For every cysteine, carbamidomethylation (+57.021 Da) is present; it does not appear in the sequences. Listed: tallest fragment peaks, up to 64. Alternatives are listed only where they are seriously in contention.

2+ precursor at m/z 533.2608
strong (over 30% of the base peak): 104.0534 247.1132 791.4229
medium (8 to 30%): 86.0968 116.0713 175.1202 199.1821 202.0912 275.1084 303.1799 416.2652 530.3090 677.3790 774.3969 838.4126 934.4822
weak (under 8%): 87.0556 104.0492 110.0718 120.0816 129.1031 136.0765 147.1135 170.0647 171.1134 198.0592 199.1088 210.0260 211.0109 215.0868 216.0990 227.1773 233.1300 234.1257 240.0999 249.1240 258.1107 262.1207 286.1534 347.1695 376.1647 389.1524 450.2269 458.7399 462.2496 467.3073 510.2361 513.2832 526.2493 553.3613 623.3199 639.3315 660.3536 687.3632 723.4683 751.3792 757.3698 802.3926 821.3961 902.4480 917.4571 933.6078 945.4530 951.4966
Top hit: ME(me)NFNIQR
Est. probability: 0.90
Also possible: none
Formula: C45H72N14O14S; Calculated mass: 1064.5073 Da; Precursor mass error: -0.3 ppm; Matched intensity: 67%; Bond coverage: 7 of 7; Residues the ladder does not order: none
Fragment matches: 175.1202 (y1); 303.1799 (y2); 416.2652 (y3); 530.3090 (y4); 677.3790 (y5); 791.4229 (y6); 934.4822 (y7); 275.1084 (b2); 389.1524 (b3); 286.1534 (y2-NH3); 513.2832 (y4-NH3); 660.3536 (y5-NH3); 774.3969 (y6-NH3); 917.4571 (y7-NH3); 458.7399 (y7-H2O++); 247.1132 (a2); 234.1257 (internal-NF-CO); 240.0999 (internal-E(me)N-H2O); 258.1107 (internal-E(me)N); 262.1207 (internal-NF); 376.1647 (internal-NFN); 86.0968 (imm(L/I)); 87.0556 (imm(N)); 104.0534 (imm(M)); 120.0816 (imm(F))

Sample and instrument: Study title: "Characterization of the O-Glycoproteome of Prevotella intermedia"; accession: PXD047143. Sample origin: Prevotella intermedia ATCC 25611 = DSM 20706. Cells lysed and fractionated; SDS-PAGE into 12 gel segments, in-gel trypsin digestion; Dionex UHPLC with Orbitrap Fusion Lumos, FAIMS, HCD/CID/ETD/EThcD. Sample conditions: strain: ATCC 25611. The proteins had been digested by trypsin. What were the spectra measured on? Orbitrap Fusion Lumos.